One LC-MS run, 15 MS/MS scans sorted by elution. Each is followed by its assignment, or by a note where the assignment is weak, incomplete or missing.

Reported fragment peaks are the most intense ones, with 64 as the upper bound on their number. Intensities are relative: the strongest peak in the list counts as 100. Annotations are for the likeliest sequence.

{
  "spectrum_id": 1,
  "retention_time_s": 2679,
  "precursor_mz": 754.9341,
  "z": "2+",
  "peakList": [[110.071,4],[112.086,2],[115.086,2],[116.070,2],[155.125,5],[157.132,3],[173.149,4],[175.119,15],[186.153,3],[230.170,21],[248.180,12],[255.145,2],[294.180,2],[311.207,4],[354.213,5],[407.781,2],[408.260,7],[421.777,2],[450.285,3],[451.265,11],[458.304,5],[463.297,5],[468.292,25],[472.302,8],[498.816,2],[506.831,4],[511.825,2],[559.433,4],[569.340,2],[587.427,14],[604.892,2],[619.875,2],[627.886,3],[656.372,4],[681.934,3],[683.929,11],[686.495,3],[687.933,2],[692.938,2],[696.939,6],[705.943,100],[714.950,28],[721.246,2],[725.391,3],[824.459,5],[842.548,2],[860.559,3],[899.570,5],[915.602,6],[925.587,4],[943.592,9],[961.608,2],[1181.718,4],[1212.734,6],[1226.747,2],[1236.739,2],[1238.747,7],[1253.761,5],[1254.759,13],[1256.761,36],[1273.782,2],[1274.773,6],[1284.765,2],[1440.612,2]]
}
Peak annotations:
112.086,Imm-R-NH3
175.119,y1
230.170,intact tag
294.180,internal PPV
354.213,y3-NH3
421.777,b4-H3PO4^2+
450.285,y4-H2O
451.265,y4-NH3
468.292,y4
472.302,b5-H3PO4^2+
559.433,a1
569.340,y5
587.427,b1
656.372,y6
686.495,b2
705.943,precursor-H3PO4^2+
725.391,y7-H3PO4
824.459,y8-H3PO4
842.548,b4-H3PO4
943.592,b5-H3PO4
Match: (+229.16)-K(+229.16)VS(+79.97)STPPVR, probability 95%
Organism: Homo sapiens; Neutral mass: 1507.854 Da; Stretches of unproven order: P6-V8

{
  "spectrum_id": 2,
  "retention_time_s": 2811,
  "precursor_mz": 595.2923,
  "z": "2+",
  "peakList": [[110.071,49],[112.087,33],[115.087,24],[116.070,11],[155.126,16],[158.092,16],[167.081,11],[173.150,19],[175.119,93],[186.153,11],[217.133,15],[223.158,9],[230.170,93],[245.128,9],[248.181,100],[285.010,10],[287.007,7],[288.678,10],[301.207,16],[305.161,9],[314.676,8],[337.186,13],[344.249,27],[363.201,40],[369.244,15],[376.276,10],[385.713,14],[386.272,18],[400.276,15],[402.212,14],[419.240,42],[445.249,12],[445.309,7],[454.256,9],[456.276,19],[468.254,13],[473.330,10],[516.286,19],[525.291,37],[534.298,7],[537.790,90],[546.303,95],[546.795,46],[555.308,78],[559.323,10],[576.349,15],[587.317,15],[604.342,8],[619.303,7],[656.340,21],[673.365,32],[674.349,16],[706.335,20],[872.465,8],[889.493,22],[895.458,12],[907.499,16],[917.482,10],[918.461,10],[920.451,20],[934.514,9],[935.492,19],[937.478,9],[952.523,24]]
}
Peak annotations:
112.087,Imm-R-NH3
158.092,y1-NH3
175.119,y1
230.170,intact tag
305.161,y2-NH3
337.186,b4-H3PO4^2+
385.713,b5-H3PO4^2+
386.272,b1
402.212,y3-NH3
419.240,y3
445.309,a2
456.276,b2-NH3
546.303,precursor-H3PO4^2+
576.349,a3
587.317,b3-NH3
604.342,b3
619.303,y5-H3PO4
673.365,b4-H3PO4
706.335,y6-H3PO4
917.482,b6-H3PO4
Match: (+229.16)-RSMS(+79.97)PFR, probability 99%
Organism: Homo sapiens; Neutral mass: 1188.570 Da; Stretches of unproven order: S2-M3, P5-F6

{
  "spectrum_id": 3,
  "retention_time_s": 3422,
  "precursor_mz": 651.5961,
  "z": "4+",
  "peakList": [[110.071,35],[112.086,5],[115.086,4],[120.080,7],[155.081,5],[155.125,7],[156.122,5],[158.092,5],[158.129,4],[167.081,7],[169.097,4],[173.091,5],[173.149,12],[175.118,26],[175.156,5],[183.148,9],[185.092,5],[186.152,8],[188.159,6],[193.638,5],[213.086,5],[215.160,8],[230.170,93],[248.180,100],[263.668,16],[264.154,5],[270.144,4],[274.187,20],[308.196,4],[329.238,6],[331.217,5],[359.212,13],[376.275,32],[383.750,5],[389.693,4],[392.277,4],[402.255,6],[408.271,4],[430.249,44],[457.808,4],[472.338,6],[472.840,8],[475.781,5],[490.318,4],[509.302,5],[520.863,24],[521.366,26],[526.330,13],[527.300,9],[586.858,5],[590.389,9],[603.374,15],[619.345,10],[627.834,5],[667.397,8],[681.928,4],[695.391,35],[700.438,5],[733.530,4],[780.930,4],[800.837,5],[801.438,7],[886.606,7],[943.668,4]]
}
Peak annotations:
112.086,Imm-R-NH3
193.638,b1^2+
230.170,intact tag
263.668,b3-H3PO4^2+
376.275,y1
389.693,b5^2+
472.338,y4^2+
520.863,y5^2+
521.366,y5^2+ isotope
526.330,b3-H3PO4
733.530,y2
943.668,y4
Match: (+229.16)-RAS(+79.97)PGLSM(+15.99)PSSS(+79.97)PPIK(+229.16)K(+229.16), probability 35%; alternatively (+229.16)-RAS(+79.97)PGLS(+79.97)M(+15.99)PSSSPPIK(+229.16)K(+229.16), probability 30%; alternatively (+229.16)-RAS(+79.97)PGLSM(+15.99)PS(+79.97)SSPPIK(+229.16)K(+229.16), probability 15%; alternatively (+229.16)-RAS(+79.97)PGLSM(+15.99)PSS(+79.97)SPPIK(+229.16)K(+229.16), probability 10%
Organism: Homo sapiens; Neutral mass: 2602.355 Da

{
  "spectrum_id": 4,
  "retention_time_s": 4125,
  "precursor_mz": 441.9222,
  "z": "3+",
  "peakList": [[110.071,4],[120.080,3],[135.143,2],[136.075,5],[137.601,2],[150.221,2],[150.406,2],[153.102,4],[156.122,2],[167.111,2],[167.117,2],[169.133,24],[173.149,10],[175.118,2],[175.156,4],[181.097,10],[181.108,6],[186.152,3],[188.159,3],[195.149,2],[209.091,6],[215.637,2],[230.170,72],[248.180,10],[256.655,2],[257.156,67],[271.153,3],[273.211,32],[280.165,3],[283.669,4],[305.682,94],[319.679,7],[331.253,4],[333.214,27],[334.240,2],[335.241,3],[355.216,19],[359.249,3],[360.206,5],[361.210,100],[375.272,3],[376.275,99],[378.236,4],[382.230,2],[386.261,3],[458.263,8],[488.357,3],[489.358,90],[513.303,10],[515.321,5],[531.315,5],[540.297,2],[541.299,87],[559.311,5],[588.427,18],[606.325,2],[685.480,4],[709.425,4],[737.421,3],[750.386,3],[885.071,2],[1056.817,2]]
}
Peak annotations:
230.170,intact tag
333.214,a1
359.249,y1-NH3
361.210,b1
376.275,y1
458.263,b2
489.358,y2
541.299,b3-H3PO4
588.427,y3
685.480,y4
737.421,b5-H3PO4
Match: (+229.16)-MPT(+79.97)PVIK(+229.16), probability 99%
Organism: Homo sapiens; Neutral mass: 1322.745 Da; Stretches of unproven order: none

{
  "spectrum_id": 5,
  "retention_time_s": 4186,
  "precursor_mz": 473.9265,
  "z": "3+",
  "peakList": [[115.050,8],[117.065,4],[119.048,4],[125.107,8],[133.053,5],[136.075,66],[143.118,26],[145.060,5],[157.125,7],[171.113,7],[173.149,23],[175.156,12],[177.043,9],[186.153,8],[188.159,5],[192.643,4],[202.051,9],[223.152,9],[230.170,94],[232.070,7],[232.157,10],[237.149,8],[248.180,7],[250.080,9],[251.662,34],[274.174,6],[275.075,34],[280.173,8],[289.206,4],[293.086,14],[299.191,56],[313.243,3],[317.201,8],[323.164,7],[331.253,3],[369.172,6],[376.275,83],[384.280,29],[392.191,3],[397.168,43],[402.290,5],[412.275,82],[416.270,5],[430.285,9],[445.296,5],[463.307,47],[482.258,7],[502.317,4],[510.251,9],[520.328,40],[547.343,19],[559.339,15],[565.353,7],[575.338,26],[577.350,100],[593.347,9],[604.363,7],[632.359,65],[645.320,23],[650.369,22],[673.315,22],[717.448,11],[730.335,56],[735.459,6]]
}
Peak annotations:
115.050,internal GG
117.065,internal GS-CO
136.075,Imm-Y
143.118,internal GL-CO
145.060,internal GS
171.113,internal GL
223.152,y2-H2O^2+
230.170,intact tag
232.157,y2^2+
251.662,y3-H2O^2+
280.173,y4-H2O^2+
369.172,a1
376.275,y1
397.168,b1
412.275,b2-H3PO4
445.296,y2-H2O
463.307,y2
482.258,a2
502.317,y3-H2O
510.251,b2
520.328,y3
559.339,y4-H2O
575.338,b3-H3PO4
577.350,y4
632.359,b4-H3PO4
645.320,a3
673.315,b3
730.335,b4
Match: (+229.16)-S(+79.97)LYGLGGSK(+229.16), probability 99%
Neutral mass: 1418.758 Da; Stretches of unproven order: none

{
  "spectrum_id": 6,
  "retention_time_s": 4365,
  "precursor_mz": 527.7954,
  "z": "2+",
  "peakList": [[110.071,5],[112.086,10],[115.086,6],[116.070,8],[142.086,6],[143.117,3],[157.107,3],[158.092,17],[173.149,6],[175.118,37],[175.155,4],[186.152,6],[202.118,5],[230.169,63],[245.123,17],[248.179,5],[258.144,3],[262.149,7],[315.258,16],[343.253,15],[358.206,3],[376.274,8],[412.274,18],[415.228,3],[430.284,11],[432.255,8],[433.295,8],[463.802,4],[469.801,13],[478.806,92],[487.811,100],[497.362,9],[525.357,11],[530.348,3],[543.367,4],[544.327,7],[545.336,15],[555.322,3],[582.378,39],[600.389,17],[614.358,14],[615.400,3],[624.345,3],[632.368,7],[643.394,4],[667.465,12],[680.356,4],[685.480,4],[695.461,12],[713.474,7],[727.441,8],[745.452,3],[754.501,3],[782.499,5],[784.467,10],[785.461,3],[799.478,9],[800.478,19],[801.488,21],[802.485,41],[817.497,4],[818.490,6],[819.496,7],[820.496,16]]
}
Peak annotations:
112.086,Imm-R-NH3
157.107,y1-H2O
158.092,y1-NH3
175.118,y1
230.169,intact tag
245.123,y2-NH3
258.144,internal GLS
262.149,y2
315.258,a1
343.253,b1
358.206,y3-NH3
412.274,b2-H3PO4
415.228,y4-NH3
432.255,y4
478.806,precursor-H3PO4^2+
525.357,b3-H3PO4
545.336,y5
582.378,b4-H3PO4
614.358,y6-H3PO4
680.356,b4
695.461,b5-H3PO4
782.499,b6-H3PO4
Match: (+229.16)-LS(+79.97)LGLSR, probability 80%; alternatively (+229.16)-IS(+79.97)LGISR, probability 20%
Neutral mass: 1053.576 Da

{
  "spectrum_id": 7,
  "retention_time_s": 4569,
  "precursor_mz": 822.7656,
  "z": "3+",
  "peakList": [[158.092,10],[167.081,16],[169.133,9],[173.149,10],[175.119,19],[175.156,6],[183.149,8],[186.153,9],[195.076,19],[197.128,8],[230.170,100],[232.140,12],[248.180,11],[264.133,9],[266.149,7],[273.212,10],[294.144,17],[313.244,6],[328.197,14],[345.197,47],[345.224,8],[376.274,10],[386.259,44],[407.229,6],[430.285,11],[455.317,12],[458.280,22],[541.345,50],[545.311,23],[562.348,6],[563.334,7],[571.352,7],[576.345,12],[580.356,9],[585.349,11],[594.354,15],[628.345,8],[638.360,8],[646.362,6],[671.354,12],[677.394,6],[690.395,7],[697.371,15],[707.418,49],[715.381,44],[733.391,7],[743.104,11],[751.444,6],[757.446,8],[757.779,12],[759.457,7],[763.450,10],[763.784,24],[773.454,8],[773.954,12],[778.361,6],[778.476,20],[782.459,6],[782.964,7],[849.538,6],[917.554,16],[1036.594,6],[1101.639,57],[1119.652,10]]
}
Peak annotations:
158.092,y1-NH3
169.133,internal PV-CO
175.119,y1
197.128,internal PV
230.170,intact tag
232.140,y2
328.197,y3-NH3
345.197,b1
345.224,y3
430.285,a2
455.317,internal PK(+229.16)
458.280,b2
541.345,y5
545.311,b3
585.349,b7-H3PO4^2+
628.345,b4-H2O
646.362,b4
677.394,b9-H3PO4^2+
707.418,y7-H3PO4
715.381,b5-H3PO4
778.476,y13-H3PO4^2+
782.459,b11-H3PO4^2+
782.964,b11-H3PO4^2+ isotope
849.538,internal PK(+229.16)PSPI
917.554,y9-H3PO4
1101.639,y11-H3PO4
Match: (+229.16)-DLSTS(+79.97)PK(+229.16)PSPIPS(+79.97)PVLGR, probability 95%
Organism: Homo sapiens; Neutral mass: 2465.275 Da; Stretches of unproven order: S5-S13, P14-V15

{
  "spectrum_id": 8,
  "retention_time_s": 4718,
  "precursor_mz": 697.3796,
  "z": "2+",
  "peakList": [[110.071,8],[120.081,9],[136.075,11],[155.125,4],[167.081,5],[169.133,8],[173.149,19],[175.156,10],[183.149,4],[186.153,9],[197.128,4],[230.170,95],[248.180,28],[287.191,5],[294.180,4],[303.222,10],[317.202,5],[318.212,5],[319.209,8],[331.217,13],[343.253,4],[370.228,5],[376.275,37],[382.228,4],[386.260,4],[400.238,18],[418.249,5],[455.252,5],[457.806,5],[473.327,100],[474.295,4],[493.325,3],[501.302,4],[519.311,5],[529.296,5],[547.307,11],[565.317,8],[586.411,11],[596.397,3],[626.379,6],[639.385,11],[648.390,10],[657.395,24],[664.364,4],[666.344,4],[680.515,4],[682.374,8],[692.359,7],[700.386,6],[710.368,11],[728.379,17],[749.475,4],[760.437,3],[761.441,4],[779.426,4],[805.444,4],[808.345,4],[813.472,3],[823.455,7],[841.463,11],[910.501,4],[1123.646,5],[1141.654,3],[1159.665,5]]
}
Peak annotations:
120.081,Imm-F
136.075,Imm-Y
230.170,intact tag
303.222,a1
331.217,b1
376.275,y1
400.238,b2-H3PO4
473.327,y2
547.307,b3-H3PO4
586.411,y3
648.390,precursor-H3PO4^2+
710.368,b4-H3PO4
749.475,y4
808.345,b4
823.455,b5-H3PO4
Match: (+229.16)-TS(+79.97)FYLPK(+229.16), probability 98%
Organism: Homo sapiens; Neutral mass: 1392.745 Da; Stretches of unproven order: S2-F3

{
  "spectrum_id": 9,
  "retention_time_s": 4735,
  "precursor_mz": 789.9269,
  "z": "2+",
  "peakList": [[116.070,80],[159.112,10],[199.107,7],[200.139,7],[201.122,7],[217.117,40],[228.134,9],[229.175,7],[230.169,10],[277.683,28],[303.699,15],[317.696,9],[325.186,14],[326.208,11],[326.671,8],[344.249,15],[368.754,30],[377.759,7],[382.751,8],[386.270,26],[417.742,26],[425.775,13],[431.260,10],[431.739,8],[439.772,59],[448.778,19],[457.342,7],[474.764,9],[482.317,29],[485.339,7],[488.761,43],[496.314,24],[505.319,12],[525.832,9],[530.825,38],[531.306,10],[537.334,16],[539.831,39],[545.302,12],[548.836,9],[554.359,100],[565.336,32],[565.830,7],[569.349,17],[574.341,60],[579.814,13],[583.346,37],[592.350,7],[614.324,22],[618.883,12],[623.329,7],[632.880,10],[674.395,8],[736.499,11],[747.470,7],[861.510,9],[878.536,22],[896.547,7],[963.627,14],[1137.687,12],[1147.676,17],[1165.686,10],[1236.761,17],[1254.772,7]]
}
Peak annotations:
116.070,y1
199.107,y2-H2O
200.139,internal LN-CO
201.122,internal LS
217.117,y2
228.134,internal LN
230.169,intact tag
325.186,internal PLN
386.270,b1
439.772,b6-H3PO4^2+
457.342,a2
485.339,b2
488.761,b6^2+
496.314,b7-H3PO4^2+
539.831,b8-H3PO4^2+
545.302,b7^2+
554.359,b3-H3PO4
579.814,b8-H2O^2+
583.346,b9-H3PO4^2+
623.329,b9-H2O^2+
632.880,b10-H3PO4^2+
878.536,b6-H3PO4
1165.686,b9-H3PO4
Match: (+229.16)-RVS(+79.97)PLNLSSVTP, probability 99%
Organism: Homo sapiens; Neutral mass: 1577.839 Da; Stretches of unproven order: S3-N6, S8-V10

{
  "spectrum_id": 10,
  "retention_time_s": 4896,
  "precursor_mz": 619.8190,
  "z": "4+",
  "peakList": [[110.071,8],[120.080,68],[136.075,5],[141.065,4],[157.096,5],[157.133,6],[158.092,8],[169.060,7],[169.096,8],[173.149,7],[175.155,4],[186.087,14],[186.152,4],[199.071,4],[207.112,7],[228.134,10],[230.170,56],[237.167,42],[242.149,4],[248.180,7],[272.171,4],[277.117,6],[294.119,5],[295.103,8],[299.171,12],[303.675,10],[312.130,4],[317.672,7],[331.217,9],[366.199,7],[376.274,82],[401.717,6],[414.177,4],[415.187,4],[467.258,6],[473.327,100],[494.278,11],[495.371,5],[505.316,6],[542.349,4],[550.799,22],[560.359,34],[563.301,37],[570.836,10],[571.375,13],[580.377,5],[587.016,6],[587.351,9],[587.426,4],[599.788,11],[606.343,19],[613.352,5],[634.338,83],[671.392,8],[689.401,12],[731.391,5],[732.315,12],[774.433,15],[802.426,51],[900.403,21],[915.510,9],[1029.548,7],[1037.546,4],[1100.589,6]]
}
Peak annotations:
120.080,Imm-F
136.075,Imm-Y
158.092,internal NA-CO
169.096,internal AP
186.087,internal NA
228.134,internal IN
230.170,intact tag
237.167,y2^2+
242.149,internal IQ
272.171,y3-NH3^2+
277.117,internal FE
299.171,internal AIN
331.217,b1
376.274,y1
467.258,internal PAINA
473.327,y2
494.278,b2
542.349,y3-H2O
560.359,y3
563.301,b3-H3PO4
634.338,b4-H3PO4
671.392,y4-H2O
689.401,y4
731.391,b5-H3PO4
732.315,b4
802.426,b6-H3PO4
900.403,b6
915.510,b7-H3PO4
1029.548,b8-H3PO4
1037.546,y8
1100.589,b9-H3PO4
Match: (+229.16)-TYS(+79.97)APAINAIQGGSFESPK(+229.16), probability 99%
Organism: Homo sapiens; Neutral mass: 2475.247 Da; Stretches of unproven order: S3-A4, P5-A6, I7-Q11, G12-F15

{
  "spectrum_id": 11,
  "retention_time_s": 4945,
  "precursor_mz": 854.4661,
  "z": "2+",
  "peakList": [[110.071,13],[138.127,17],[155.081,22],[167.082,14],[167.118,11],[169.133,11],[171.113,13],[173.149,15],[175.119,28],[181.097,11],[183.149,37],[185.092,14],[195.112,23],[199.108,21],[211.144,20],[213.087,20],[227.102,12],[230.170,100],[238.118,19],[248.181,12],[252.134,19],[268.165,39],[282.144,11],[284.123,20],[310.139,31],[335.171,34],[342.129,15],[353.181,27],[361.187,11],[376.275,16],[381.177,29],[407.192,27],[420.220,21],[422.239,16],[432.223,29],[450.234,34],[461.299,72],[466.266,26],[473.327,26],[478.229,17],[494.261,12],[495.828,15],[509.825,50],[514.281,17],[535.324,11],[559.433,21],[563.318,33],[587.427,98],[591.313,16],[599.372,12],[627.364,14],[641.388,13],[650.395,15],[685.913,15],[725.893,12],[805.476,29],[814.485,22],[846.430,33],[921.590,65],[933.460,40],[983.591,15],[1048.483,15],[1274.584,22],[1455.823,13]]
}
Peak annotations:
175.119,y1
230.170,intact tag
514.281,b3-H3PO4
627.364,b4-H3PO4
805.476,precursor-H3PO4^2+
983.591,y9
Match: (+229.16)-SQS(+79.97)LPTTLLSPVR, probability 65%; alternatively (+229.16)-S(+79.97)QSLPTTLLSPVR, probability 20%
Organism: Homo sapiens; Neutral mass: 1706.918 Da

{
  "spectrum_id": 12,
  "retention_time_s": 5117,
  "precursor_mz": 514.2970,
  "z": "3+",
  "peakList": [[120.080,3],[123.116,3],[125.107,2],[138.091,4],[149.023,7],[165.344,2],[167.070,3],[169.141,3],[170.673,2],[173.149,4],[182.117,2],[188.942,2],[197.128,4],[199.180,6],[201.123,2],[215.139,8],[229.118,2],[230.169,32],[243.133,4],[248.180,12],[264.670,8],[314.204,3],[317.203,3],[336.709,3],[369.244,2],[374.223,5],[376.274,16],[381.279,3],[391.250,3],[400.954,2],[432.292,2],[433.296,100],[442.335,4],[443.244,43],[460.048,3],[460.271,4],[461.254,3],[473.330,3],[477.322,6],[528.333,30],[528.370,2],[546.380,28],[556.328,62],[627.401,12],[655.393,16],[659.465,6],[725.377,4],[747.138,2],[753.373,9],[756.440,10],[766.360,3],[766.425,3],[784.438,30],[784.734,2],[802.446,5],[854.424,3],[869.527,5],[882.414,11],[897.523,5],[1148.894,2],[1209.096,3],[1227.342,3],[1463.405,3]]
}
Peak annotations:
201.123,internal DI-CO
229.118,internal DI
230.169,intact tag
317.203,b1
374.223,b2
376.274,y1
433.296,y2
528.370,y3-H2O
546.380,y3
556.328,b4-H3PO4
659.465,y4
784.438,b6-H3PO4
854.424,a6
882.414,b6
897.523,b7-H3PO4
Match: (+229.16)-SGLS(+79.97)DIILGK(+229.16), probability 98%
Organism: Homo sapiens; Neutral mass: 1539.869 Da; Stretches of unproven order: L3-I6

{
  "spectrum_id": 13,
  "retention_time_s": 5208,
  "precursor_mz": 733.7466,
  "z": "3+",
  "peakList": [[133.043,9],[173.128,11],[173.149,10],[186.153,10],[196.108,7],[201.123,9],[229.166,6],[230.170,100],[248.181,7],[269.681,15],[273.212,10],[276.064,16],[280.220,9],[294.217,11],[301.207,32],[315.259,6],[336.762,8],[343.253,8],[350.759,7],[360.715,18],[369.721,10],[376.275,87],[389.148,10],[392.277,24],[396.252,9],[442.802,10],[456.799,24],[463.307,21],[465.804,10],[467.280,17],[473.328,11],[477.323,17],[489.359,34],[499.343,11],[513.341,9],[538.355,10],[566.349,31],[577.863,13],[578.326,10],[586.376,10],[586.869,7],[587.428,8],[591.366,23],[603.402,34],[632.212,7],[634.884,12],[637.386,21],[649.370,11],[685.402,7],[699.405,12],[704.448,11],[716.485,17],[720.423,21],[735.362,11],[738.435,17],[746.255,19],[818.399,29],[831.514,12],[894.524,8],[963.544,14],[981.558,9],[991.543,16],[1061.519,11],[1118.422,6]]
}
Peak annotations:
230.170,intact tag
294.217,b1^2+
350.759,b2^2+
376.275,y1
392.277,b3-H3PO4^2+
456.799,b4-H3PO4^2+
477.323,y2
513.341,b5-H3PO4^2+
577.863,b6-H3PO4^2+
587.428,b1
591.366,y3
634.884,b7-H3PO4^2+
699.405,b8-H3PO4^2+
704.448,y4
Match: (+229.16)-K(+229.16)LT(+79.97)ELENELNTK(+229.16), probability 98%
Organism: Homo sapiens; Neutral mass: 2198.218 Da; Stretches of unproven order: T3-E8

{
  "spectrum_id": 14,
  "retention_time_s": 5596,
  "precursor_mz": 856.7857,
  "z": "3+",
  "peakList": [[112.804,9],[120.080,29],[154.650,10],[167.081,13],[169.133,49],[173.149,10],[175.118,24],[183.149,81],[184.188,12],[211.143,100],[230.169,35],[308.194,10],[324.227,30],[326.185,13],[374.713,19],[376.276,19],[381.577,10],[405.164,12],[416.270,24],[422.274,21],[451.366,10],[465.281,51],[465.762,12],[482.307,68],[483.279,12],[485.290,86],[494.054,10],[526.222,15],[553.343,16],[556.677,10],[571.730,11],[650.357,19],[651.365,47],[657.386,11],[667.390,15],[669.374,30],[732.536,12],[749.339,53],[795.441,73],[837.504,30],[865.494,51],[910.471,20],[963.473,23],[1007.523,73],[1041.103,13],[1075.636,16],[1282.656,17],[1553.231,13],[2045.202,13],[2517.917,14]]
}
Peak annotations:
120.080,Imm-F
175.118,y1
183.149,internal PL-CO
211.143,internal PL
230.169,intact tag
308.194,internal PPI
324.227,internal PLL
416.270,b2
465.281,y4-NH3
482.307,y4
485.290,b3-H3PO4
526.222,internal PDQNA
553.343,y5
650.357,y6-NH3
667.390,y6
669.374,b5-H3PO4
749.339,b5-H2O
795.441,y7
865.494,b7-H3PO4
910.471,y8
963.473,b7
1007.523,y9
1075.636,b9-H3PO4
1282.656,y11
Match: (+229.16)-SVS(+79.97)PSPVPLLFQPDQNAPPIR, probability 98%
Neutral mass: 2567.335 Da; Stretches of unproven order: S1-V2, S3-V7, P8-L10, F11-Q12, P18-I20

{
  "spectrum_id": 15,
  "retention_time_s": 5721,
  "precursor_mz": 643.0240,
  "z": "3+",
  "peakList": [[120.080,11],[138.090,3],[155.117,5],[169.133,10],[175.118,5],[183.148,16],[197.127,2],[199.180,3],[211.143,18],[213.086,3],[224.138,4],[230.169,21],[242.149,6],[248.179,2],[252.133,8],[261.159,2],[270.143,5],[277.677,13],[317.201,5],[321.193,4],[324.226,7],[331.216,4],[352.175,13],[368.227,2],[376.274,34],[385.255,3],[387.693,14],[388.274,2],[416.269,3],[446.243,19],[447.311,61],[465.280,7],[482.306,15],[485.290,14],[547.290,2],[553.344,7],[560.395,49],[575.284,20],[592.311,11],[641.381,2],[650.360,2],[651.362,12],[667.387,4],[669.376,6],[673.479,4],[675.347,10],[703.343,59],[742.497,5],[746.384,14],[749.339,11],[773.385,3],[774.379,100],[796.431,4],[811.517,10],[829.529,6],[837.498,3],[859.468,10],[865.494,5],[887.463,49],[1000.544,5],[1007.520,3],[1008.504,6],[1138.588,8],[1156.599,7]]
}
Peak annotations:
230.169,intact tag
331.216,b1
376.274,y1
446.243,b2
447.311,y2
547.290,a3
560.395,y3
575.284,b3
673.479,y4
675.347,a4
703.343,b4
742.497,y5-H3PO4
746.384,a5
774.379,b5
829.529,y6-H3PO4
859.468,a6
887.463,b6
1000.544,b7
1156.599,b9-H3PO4
Match: (+229.16)-TDEQALLSS(+79.97)ILAK(+229.16), probability 70%; alternatively (+229.16)-TDEQALLS(+79.97)SILAK(+229.16), probability 30%
Organism: Homo sapiens; Neutral mass: 1926.050 Da

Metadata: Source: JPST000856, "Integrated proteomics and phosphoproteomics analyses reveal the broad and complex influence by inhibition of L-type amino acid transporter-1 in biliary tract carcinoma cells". Taxon: Homo sapiens. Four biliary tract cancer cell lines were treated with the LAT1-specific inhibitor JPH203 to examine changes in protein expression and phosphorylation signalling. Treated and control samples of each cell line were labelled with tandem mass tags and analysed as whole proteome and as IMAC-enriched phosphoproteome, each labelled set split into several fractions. Conditions of this sample: strain: HuCCT1; material: biliary tract cancer cells; extract: IMAC phosphopeptide enrichment. Digested with trypsin. Note that the instrument was Q Exactive.